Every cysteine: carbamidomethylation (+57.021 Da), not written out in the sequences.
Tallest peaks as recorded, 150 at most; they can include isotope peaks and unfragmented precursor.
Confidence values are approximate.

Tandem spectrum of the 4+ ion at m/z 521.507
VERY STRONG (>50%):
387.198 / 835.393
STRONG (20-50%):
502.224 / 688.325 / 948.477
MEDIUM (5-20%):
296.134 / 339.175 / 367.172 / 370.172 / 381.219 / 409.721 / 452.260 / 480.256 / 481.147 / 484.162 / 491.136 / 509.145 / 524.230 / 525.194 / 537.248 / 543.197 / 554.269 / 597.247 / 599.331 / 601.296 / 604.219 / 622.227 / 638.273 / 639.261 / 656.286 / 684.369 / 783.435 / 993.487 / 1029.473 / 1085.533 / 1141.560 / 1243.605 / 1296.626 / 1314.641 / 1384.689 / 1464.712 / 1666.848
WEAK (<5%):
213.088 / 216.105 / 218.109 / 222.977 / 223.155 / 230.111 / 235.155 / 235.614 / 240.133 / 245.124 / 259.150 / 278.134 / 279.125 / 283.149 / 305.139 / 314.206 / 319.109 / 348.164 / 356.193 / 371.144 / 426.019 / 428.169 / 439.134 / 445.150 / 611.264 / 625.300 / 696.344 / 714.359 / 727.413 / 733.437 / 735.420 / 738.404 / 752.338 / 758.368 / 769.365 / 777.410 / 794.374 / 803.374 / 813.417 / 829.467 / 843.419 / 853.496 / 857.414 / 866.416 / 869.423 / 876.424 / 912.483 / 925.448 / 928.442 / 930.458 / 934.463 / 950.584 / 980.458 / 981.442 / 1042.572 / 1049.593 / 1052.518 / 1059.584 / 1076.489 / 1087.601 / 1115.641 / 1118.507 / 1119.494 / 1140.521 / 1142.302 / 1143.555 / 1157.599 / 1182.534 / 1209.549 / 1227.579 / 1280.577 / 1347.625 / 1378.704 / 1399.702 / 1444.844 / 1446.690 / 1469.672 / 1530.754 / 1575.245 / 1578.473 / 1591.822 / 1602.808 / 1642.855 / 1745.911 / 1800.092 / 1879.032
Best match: NGM[+15.9949]HSLIATGHLFSVDPDR, 99%
Modifications: oxidation on M3 | Explained intensity: 52% | Cleavages seen: 12 of 18 | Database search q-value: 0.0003 | From protein: Pre-rRNA-processing protein TSR1 homolog (Tsr1, Q5SWD9) | Taxon: Mus musculus | Precursor neutral mass: 2081.999 Da | Stretches of unproven order: N1-M3, H4-S5, T9-G10, P17-R19
Annotation: 213.088: int(DP), 230.111: int(ATG), 296.134: int(TGH), 314.206: int(SLI), 319.109: b3, 367.172: int(ATGH), 370.172: y3-NH3, 387.198: y3, 502.224: y4, 543.197: b5, 601.296: y5, 638.273: b6-H2O, 656.286: b6, 688.325: y6, 752.338: b7-NH3, 769.365: b7, 835.393: y7, 930.458: y8-H2O, 948.477: y8, 980.458: b10-H2O, 981.442: b10-NH3, 1085.533: y9, 1118.507: b11-NH3, 1243.605: y11, 1296.626: y12-H2O, 1314.641: y12, 1464.712: b14-H2O

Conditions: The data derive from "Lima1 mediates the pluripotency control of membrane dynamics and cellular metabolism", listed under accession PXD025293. Sample from Mus musculus. Recorded for this sample: treatment: proximity-dependent biotinylation of Lima1 interactors; extract: anti-biotin antibody enrichment of biotinylated peptides. Peptides were generated by digestion with trypsin. Spectrometer: timsTOF Pro. Peaks come from MaxQuant's processed lists, in which most multiply charged fragments are given as 1+.